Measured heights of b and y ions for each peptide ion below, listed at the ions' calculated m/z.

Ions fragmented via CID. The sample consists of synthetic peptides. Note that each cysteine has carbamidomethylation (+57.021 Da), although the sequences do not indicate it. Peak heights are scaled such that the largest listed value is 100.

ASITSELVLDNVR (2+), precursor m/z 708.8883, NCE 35
272.160 (14) = b3; 274.187 (6) = y2; 373.208 (6) = b4; 388.230 (19) = y3; 503.257 (100) = y4;
522.788 (6) = y9++; 573.312 (6) = y10++; 589.283 (8) = b6; 616.341 (78) = y5; 629.854 (19) = y11++;
673.370 (25) = y12++; 702.367 (8) = b7; 715.410 (19) = y6; 801.435 (31) = b8; 828.494 (28) = y7;
914.519 (33) = b9; 957.536 (8) = y8; 1029.546 (14) = b10; 1044.568 (11) = y9; 1143.589 (6) = b11;
1145.616 (14) = y10; 1242.658 (11) = b12

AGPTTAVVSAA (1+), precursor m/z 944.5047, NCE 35
428.214 (3) = b5; 499.251 (8) = b6; 517.298 (3) = y6; 598.320 (31) = b7; 697.388 (77) = b8;
784.420 (34) = b9; 816.446 (9) = y9; 855.457 (100) = b10

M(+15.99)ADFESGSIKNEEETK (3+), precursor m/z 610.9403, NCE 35
219.080 (6) = b2; 248.160 (6) = y2; 334.107 (4) = b3; 439.217 (4) = y7++; 506.246 (2) = y4;
539.275 (2) = y9++; 567.786 (8) = y10++; 675.823 (18) = y12++; 749.331 (52) = y6; 792.330 (4) = b14++;
806.870 (100) = y14++; 842.854 (26) = b15++

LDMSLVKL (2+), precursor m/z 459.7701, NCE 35
132.102 (7) = y1; 229.118 (44) = b2; 260.197 (45) = y2; 345.715 (18) = y6++; 359.265 (24) = y3;
360.159 (15) = b3; 394.223 (50) = b7++; 403.228 (26) = y7++; 447.191 (9) = b4; 472.349 (18) = y4;
559.381 (49) = y5; 560.275 (25) = b5; 659.343 (59) = b6; 690.422 (100) = y6; 787.438 (47) = b7;
805.449 (25) = y7

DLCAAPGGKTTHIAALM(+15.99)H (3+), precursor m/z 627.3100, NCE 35
229.118 (6) = b2; 303.112 (8) = y2; 389.149 (13) = b3; 404.710 (2) = y7++; 416.196 (4) = y3;
460.186 (11) = b4; 486.234 (5) = b10++; 487.233 (6) = y4; 505.758 (2) = y9++; 531.223 (21) = b5;
536.758 (1) = b11++; 558.270 (15) = y5; 569.805 (4) = y10++; 598.316 (8) = y11++; 605.288 (7) = b12++;
661.830 (7) = b13++; 671.354 (8) = y6; 675.353 (100) = y13++; 685.297 (1) = b7; 697.348 (4) = b14++;
710.872 (58) = y14++; 732.867 (4) = b15++; 742.319 (1) = b8; 746.390 (65) = y15++; 789.409 (5) = b16++;
808.413 (4) = y7; 826.406 (43) = y16++; 862.927 (25) = b17++; 1010.509 (2) = y9; 1072.509 (1) = b11;
1195.625 (5) = y11

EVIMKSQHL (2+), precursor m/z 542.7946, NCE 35
229.118 (28) = b2; 269.161 (15) = y2; 306.677 (3) = y5++; 342.202 (18) = b3; 372.197 (14) = y6++;
397.219 (6) = y3; 428.739 (83) = y7++; 473.243 (9) = b4; 477.247 (100) = b8++; 478.273 (22) = y8++;
484.251 (37) = y4; 601.338 (5) = b5; 612.346 (45) = y5; 688.370 (6) = b6; 743.387 (56) = y6;
816.428 (17) = b7; 856.471 (46) = y7; 953.487 (5) = b8; 955.539 (2) = y8

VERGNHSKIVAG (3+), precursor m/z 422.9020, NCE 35
147.076 (16) = y2; 347.175 (31) = b6++; 356.211 (16) = y7++; 359.229 (18) = y4; 390.691 (16) = b7++;
454.738 (11) = b8++; 487.324 (9) = y5; 511.281 (33) = b9++; 519.794 (9) = y10++; 556.284 (9) = b5;
560.815 (100) = b10++; 574.356 (24) = y6; 584.315 (9) = y11++; 596.333 (22) = b11++; 693.343 (2) = b6